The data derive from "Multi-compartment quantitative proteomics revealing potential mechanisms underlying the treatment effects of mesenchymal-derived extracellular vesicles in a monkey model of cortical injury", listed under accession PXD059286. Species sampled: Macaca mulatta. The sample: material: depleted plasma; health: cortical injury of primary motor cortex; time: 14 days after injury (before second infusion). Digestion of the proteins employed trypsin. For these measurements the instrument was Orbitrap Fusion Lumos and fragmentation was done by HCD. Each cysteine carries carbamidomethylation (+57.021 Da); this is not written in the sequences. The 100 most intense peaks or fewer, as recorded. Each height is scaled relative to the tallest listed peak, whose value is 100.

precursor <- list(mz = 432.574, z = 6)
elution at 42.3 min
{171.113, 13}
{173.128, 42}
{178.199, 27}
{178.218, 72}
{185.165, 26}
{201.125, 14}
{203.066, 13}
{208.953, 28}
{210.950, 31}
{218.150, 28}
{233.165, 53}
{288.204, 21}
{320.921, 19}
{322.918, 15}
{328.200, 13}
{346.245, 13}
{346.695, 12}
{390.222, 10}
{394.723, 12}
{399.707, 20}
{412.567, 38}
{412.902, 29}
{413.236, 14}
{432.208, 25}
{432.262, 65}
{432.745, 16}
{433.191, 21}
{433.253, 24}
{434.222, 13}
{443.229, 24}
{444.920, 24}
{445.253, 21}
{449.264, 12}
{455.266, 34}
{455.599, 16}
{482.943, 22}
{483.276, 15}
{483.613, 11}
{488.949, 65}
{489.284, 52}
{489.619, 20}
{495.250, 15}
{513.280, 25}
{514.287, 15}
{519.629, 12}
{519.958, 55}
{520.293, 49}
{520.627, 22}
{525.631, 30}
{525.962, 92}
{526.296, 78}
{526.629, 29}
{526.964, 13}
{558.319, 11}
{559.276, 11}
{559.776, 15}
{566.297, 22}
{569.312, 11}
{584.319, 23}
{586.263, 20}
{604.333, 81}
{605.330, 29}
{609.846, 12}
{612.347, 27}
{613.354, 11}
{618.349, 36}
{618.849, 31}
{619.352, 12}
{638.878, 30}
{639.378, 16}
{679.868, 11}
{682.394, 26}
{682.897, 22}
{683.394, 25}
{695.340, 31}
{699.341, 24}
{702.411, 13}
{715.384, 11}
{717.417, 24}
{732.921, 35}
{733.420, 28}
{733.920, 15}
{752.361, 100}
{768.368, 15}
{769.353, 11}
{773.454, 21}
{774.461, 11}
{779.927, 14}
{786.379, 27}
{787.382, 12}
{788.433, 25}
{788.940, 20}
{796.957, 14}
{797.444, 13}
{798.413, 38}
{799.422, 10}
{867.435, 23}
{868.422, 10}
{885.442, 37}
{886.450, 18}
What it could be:
1. VLRENADSLQTSLRPHADQLKAK | 0.99
Chemical formula: C110H188N36O36
Share of listed intensity explained: 33%
Backbone bonds with an ion: 11 of 22
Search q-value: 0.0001
Neutral mass: 2589.400 Da
Order not shown by the fragments: V1-N5, A6-D7, L13-H16, D18-L20, A22-K23
Peak identities: 185.165 -> a(2), 201.125 -> y(2)-NH3, 218.150 -> y(2), 346.245 -> y(3), 399.707 -> b(7)²⁺, 434.222 -> b(8)-H2O²⁺, 443.229 -> b(8)²⁺, 455.266 -> y(12)³⁺, 455.599 -> y(12)³⁺ isotope, 488.949 -> y(13)³⁺, 489.284 -> y(13)³⁺ isotope, 489.619 -> y(13)³⁺ 2nd isotope, 513.280 -> int(LREN), 514.287 -> int(LREN) isotope, 612.347 -> b(5), 613.354 -> b(5) isotope, 638.878 -> y(11)²⁺, 639.378 -> y(11)²⁺ isotope, 682.394 -> y(12)²⁺, 682.897 -> y(12)²⁺ isotope, 683.394 -> y(12)²⁺ 2nd isotope, 702.411 -> y(6), 732.921 -> y(13)²⁺, 733.420 -> y(13)²⁺ isotope, 733.920 -> y(13)²⁺ 2nd isotope, 773.454 -> y(7), 774.461 -> y(7) isotope, 788.433 -> y(14)-NH3²⁺, 788.940 -> y(14)-NH3²⁺ isotope, 796.957 -> y(14)²⁺, 798.413 -> b(7), 799.422 -> b(7) isotope, 867.435 -> b(8)-H2O, 868.422 -> b(8)-NH3, 885.442 -> b(8), 886.450 -> b(8) isotope